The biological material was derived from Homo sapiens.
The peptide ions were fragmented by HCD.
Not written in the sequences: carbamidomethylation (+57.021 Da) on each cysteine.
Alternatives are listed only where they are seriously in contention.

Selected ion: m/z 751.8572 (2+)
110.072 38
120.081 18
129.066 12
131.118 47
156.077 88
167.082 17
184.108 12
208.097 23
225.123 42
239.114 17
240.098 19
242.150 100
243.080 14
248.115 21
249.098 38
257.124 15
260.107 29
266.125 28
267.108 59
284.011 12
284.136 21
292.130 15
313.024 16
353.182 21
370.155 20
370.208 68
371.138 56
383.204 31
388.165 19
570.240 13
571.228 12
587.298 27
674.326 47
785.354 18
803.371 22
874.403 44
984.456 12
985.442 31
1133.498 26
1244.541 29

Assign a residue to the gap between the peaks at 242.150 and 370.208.
The gap equals 128.058 and corresponds to glutamine (Q), which has a residue mass of 128.059.

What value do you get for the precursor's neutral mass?
M = (m/z − 1.00728) × 2 = 1501.700 Da.

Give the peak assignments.
242.150 b2, 156.077 y1, 370.208 b3, 267.108 y2-NH3, 674.326 y6, 874.403 y8, 225.123 b2-NH3, 110.072 immonium H, 383.204 y3, 985.442 y9-NH3, 260.107 int. QM, 1244.541 y11-NH3, 266.125 y2-H2O, 587.298 y5, 1133.498 y10, 803.371 y7, 284.136 y2, 353.182 b3-NH3, 388.165 int. QQM, 785.354 y7-H2O, 120.081 immonium F, 292.130 int. SGF, 257.124 int. QQ, 984.456 y9-H2O

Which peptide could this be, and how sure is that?
LQQMQAESGFVQH (99%)

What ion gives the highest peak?
m/z 242.150 represents b2, namely the first 2 residues (LQ), charge 1+.

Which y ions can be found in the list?
y1, y2, y3, y5, y6, y7, y8 and y10.